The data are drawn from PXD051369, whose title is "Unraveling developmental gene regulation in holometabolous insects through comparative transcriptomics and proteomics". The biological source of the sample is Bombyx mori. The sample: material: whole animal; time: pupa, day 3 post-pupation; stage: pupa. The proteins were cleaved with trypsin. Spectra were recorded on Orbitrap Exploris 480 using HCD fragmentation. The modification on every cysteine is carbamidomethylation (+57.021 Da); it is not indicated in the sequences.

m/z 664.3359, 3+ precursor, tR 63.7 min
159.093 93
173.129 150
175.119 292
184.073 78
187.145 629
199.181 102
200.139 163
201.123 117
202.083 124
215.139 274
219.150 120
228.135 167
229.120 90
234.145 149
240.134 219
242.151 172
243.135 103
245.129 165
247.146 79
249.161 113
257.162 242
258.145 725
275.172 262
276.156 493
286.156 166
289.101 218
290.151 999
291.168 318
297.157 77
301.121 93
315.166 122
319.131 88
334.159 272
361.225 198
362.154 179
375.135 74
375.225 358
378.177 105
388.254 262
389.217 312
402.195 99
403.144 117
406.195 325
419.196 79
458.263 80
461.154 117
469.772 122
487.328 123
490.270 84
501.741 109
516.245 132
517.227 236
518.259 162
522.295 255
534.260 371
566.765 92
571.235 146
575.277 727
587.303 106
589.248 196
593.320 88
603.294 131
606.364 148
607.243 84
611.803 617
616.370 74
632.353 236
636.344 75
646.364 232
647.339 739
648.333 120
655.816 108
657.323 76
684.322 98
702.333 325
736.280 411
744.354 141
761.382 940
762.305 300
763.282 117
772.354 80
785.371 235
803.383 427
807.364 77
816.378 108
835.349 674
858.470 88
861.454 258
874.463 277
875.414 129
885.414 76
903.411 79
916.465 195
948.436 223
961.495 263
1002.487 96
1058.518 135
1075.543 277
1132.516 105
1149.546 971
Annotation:
234.145: y2
291.168: y3
406.195: y4
534.260: y5
647.339: y6
761.382: y7
874.463: y8
961.495: y9
1075.543: y10
215.139: b2
458.263: b4
587.303: b5
702.333: b6
803.383: b7
402.195: b7^2
916.465: b8
516.245: y5-H2O
517.227: y5-NH3
315.166: y6-H2O^2
744.354: y7-NH3
1058.518: y10-NH3
636.344: y12-H2O^2
816.378: y15-NH3^2
684.322: b6-H2O
785.371: b7-H2O
187.145: a2
461.154: DEDT internal
Rank 1: TLKDEDTLNSLNIQDGSK
P(correct): 0.99
Not ruled out: -
Calculated monoisotopic mass: 1989.9855 Da
Error: +0.2 ppm
Matched intensity: 32%
Protein match: very-long-chain enoyl-CoA reductase (101742899, A0A8R1WJD8)
Protein positions: 55-72
Measured neutral mass: 1989.986 Da
Stretches of unproven order: T1-L2, K3-D4, S17-K18